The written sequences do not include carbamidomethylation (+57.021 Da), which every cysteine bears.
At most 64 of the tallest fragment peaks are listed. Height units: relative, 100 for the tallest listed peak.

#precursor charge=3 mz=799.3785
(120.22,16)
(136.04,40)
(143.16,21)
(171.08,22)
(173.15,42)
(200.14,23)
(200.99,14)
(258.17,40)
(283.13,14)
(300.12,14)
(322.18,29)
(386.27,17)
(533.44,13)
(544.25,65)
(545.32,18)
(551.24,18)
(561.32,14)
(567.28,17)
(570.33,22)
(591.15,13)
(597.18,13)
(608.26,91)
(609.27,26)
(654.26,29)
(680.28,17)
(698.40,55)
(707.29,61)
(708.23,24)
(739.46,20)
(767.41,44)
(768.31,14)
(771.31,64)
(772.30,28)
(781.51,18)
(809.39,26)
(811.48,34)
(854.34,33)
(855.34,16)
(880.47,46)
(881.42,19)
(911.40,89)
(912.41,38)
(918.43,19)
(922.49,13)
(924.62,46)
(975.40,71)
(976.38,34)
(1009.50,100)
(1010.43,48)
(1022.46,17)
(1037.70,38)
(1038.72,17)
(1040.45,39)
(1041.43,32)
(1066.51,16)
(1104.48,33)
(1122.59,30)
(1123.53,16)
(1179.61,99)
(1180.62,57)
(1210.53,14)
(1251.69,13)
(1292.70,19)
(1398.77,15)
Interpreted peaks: 120.22 Imm-F | 136.04 Imm-Y | 173.15 a2 | 322.18 y2 | 386.27 y6^2 | 551.24 y4 | 591.15 y5-NH3 | 608.26 y5 | 654.26 b6 | 767.41 b7 | 768.31 b7+i | 771.31 y6 | 772.30 y6+i | 880.47 b8 | 881.42 b8+i | 918.43 y7 | 975.40 y8 | 976.38 y8+i | 1009.50 b9 | 1010.43 b9+i | 1104.48 y9 | 1122.59 b10 | 1123.53 b10+i | 1179.61 b11 | 1180.62 b11+i | 1292.70 b12
Peptide call: SIDSNHLLEIGLEGFYGNDM[+15.9949]R
Match probability: 99%
Formula: C103H158N28O36S
Calculated monoisotopic mass: 2395.1114 Da
Mass error: +0.9 ppm
Cleavages seen: 13 of 20
Neutral mass: 2395.114 Da
Stretches of unproven order: S1-H6, N18-D19, M20-R21

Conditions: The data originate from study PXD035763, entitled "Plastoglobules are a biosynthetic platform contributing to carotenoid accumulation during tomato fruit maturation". The sample was prepared from Solanum lycopersicum. Plastoglobules isolated by sucrose gradient flotation, acetone precipitated, miST digestion with LysC/trypsin, SCX cleanup, nanoLC-MS/MS on Orbitrap Exploris 480. The sample: strain: Micro-Tom; material: fruit plastoglobules. The protease used was trypsin. Measurements were performed with Orbitrap Exploris 480 as the instrument. Fragments were measured at unit resolution, so match them within 0.5 m/z.